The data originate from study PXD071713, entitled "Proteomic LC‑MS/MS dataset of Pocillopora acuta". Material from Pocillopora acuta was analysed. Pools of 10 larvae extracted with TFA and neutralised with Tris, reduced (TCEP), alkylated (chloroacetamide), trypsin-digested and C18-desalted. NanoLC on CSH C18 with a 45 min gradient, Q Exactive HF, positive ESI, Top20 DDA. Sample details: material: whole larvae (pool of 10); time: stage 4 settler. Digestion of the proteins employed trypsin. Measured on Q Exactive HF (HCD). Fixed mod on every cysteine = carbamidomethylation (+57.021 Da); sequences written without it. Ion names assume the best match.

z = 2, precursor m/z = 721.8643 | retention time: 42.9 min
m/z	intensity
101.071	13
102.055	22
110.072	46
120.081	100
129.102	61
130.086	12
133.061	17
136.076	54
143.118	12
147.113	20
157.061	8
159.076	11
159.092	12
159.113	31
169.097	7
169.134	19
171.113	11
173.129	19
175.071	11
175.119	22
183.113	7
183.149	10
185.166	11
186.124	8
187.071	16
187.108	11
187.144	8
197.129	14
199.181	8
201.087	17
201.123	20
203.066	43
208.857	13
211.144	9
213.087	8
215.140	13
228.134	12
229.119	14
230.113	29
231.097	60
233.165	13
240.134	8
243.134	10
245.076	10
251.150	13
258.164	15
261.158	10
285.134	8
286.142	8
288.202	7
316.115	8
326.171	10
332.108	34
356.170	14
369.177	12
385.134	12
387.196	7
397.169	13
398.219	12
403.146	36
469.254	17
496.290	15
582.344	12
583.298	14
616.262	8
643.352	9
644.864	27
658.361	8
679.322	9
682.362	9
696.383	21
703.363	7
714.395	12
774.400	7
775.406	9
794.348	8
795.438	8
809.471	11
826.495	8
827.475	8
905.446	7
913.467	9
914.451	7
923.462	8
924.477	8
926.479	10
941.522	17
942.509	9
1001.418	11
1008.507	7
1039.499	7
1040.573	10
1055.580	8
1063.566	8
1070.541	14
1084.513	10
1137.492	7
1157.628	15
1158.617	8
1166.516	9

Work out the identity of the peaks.
102.055: imm E
110.072: imm H
120.081: imm F
133.061: y1
175.071: a2
203.066: b2
228.134: y2-H2O
229.119: y2-NH3
316.115: internal DEA
332.108: b3
356.170: internal AFH
385.134: b4-H2O
398.219: internal FHI
403.146: b4
469.254: internal LAFH
496.290: y4
616.262: b6
643.352: y5
714.395: y6
827.475: y7
924.477: y8-NH3
941.522: y8
1040.573: y9
1084.513: b10

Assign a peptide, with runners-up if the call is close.
SDEAVNLAFHILN, 99%